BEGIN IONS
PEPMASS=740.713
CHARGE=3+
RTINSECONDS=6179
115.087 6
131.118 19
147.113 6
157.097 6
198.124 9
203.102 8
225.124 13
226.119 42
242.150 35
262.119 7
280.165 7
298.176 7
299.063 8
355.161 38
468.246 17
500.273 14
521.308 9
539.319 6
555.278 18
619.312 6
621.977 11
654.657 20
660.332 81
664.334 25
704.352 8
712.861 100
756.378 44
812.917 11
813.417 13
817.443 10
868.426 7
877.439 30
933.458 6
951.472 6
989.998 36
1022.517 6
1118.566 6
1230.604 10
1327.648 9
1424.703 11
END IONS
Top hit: LQPQEISPPPTANLDRSNDK (strong)
PTMs: none
Elemental formula: C94H154N28O34
Calculated mass: 2219.1182 Da
Bonds covered: 9 of 19
Protein: Focal adhesion kinase 1 (PTK2, Q05397)
Protein positions: 904-923
Protein's organism: Homo sapiens
Measured neutral mass: 2219.117 Da
Ions assigned: y1 (147.113), y5 (619.312), y11 (1230.604), y12 (1327.648), y12 2+ (664.334), y13 (1424.703), y13 2+ (712.861), y14 2+ (756.378), y15 2+ (812.917), y16 2+ (877.439), y18 2+ (989.998), y18 3+ (660.332), b2 (242.150), y13-NH3 2+ (704.352), y16-H2O 2+ (868.426), b2-NH3 (225.124), QP-CO internal (198.124), QP internal (226.119), ISP-H2O internal (280.165), ISP internal (298.176), PQE internal (355.161), PQEI internal (468.246), PQEIS internal (555.278), y15 2+ M+1 (813.417)

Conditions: Taxon: Homo sapiens. The sample: material: colorectal tissue, microdissected cells (FFPE); clinical group: adenoma. Proteolysis: trypsin. Fragmentation by HCD.